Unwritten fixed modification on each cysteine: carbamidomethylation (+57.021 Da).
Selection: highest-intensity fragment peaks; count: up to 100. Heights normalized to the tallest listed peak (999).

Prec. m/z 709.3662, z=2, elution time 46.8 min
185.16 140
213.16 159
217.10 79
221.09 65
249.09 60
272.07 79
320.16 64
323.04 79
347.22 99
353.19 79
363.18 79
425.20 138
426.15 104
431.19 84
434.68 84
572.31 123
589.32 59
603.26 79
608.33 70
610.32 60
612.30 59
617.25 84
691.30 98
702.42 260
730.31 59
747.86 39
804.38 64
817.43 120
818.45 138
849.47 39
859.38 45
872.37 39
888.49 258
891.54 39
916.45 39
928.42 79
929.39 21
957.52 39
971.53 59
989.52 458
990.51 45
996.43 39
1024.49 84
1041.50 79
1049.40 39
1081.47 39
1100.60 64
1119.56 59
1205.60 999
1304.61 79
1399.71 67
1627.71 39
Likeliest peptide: LVSETADLQNSIK (prob. 90%)
PTMs: none; Molecular formula: C60H104N16O23; Theoretical neutral mass: 1416.7460 Da; Precursor mass error: -19.9 ppm; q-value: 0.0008; Order taken from the database: L1-V2, S3-E4, Q9-N10, S11-K13
Fragment matches: 1205.60 -> y11, 989.52 -> y9, 702.42 -> y6, 888.49 -> y8, 213.16 -> b2, 185.16 -> a2, 572.31 -> y5-NH3, 817.43 -> y7, 347.22 -> y3, 971.53 -> y9-H2O, 589.32 -> y5

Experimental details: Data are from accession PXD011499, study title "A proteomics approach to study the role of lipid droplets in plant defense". Sample origin: Arabidopsis thaliana. Conditions of this sample: material: leaf lipid droplets. Digestion protease: trypsin. The experiment used TripleTOF 5600 as its mass spectrometer.